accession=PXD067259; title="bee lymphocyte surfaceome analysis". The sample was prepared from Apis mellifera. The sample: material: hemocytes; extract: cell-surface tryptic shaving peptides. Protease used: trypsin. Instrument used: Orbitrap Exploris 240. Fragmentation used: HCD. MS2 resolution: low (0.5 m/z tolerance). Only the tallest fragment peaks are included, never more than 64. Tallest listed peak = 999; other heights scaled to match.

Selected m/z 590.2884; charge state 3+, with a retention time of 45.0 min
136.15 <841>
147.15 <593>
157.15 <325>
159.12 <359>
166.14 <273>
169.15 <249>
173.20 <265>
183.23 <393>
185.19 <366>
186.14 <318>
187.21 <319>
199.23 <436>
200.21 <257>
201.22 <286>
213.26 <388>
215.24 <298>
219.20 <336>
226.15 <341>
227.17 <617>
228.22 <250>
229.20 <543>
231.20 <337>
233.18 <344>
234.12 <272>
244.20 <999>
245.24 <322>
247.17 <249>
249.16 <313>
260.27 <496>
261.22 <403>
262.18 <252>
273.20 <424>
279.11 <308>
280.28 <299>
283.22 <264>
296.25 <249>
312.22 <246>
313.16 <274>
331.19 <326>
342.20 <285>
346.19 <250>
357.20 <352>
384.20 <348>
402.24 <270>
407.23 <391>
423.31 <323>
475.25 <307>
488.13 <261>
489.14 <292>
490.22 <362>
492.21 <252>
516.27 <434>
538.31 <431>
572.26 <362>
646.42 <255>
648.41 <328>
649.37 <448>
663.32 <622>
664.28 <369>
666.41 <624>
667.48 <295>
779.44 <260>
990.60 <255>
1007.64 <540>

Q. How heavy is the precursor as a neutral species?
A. Taking the proton mass 1.00728 off the m/z and then multiplying by 3 gives 1767.843 Da.

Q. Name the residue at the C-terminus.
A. K (lysine).

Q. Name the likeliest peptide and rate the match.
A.
- DQSANFVNNIQDYIK (almost certain)

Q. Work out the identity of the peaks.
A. Imm-Y = 136.15, y1 = 147.15, b3^2 = 166.14, b2-H2O = 226.15, b2 = 244.20, y2 = 260.27, b3-H2O = 313.16, b3 = 331.19, b4-H2O = 384.20, b4 = 402.24, y3 = 423.31, b5 = 516.27, y4 = 538.31, b6 = 663.32, y5 = 666.41, y5 isotope = 667.48, y6 = 779.44, y8-NH3 or b9 = 990.60, y8 = 1007.64